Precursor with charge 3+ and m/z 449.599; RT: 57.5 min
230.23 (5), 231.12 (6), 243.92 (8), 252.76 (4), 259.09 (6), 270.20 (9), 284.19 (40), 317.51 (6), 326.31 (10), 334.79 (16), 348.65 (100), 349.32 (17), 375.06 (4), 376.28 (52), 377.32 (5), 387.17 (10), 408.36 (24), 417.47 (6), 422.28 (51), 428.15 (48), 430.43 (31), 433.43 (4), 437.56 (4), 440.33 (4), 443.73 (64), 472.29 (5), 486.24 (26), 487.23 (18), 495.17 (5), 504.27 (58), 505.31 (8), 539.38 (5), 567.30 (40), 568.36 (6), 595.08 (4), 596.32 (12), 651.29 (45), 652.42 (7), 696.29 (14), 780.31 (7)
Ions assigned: 348.65 b4^2+, 443.73 prec-H2O^3+, 504.27 y2, 376.28 y1, 422.28 b5^2+, 651.29 y3, 567.30 b3, 284.19 b3^2+, 430.43 b2, 486.24 b6^2+ or y2-H2O, 696.29 b4, 326.31 y3^2+, 505.31 y2 13C, 780.31 y4, 652.42 y3 13C, 568.36 b3 13C, 377.32 y1 13C, 539.38 a3, 252.76 y2^2+
Assignment: (tmt)-SLHEFQK(tmt) - very strong, 99%
Mods: a TMT 6/10/11-plex tag on the N-terminus and a TMT 6/10/11-plex tag on K7
Molecular formula: C56[13C]8H101N13[15N]2O16
Matched intensity: 72%
Bond coverage: 5 of 6
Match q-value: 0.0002
Protein: 26S proteasome non-ATPase regulatory subunit 11 (PAPYR_1388, A0ABQ8UUI3)
Precursor neutral mass: 1345.775 Da

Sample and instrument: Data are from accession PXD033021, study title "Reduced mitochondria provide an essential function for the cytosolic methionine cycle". Derived from Paratrimastix pyriformis. Digestion protease: trypsin. Spectra were recorded on Orbitrap Fusion using CID fragmentation. Fragment m/z values are accurate only to about 0.5.